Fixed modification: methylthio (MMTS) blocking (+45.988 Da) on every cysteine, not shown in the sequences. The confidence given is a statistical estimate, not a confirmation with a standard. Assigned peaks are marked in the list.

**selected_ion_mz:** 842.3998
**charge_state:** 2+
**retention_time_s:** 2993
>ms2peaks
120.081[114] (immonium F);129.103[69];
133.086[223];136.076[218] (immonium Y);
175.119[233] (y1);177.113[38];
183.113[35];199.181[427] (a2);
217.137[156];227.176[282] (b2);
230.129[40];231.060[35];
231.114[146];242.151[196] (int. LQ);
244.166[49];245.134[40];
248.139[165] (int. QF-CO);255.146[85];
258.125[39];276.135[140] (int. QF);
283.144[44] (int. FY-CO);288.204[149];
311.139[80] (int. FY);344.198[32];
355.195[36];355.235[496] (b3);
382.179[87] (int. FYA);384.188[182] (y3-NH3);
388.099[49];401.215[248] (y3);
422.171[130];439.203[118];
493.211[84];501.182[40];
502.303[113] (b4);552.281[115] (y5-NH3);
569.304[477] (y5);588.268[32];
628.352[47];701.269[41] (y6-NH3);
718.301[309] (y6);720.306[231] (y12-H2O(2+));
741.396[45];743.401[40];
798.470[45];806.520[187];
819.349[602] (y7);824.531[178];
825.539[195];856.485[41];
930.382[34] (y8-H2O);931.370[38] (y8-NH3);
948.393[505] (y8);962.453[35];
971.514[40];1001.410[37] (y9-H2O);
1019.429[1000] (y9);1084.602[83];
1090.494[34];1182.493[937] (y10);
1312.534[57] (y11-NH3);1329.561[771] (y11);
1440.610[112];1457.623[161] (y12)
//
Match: LLQFYAETCPAPER (confident, 99%)
PTMs: only the fixed ones; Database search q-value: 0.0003; Source protein: Unconventional myosin-Ic (Myo1c, Q9WTI7); Taxon: Mus musculus; Neutral mass: 1682.785 Da; Residues the ladder does not order: P10-A11, P12-E13

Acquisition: Taxonomy: Mus musculus. Sample details: strain: C2C12; material: myoblast cell protein extract; treatment: biotinylated lnc-GD2H RNA pulldown; extract: streptavidin RNA pulldown, excised gel band. Protease for the digest: trypsin. Instrument of acquisition: Q Exactive.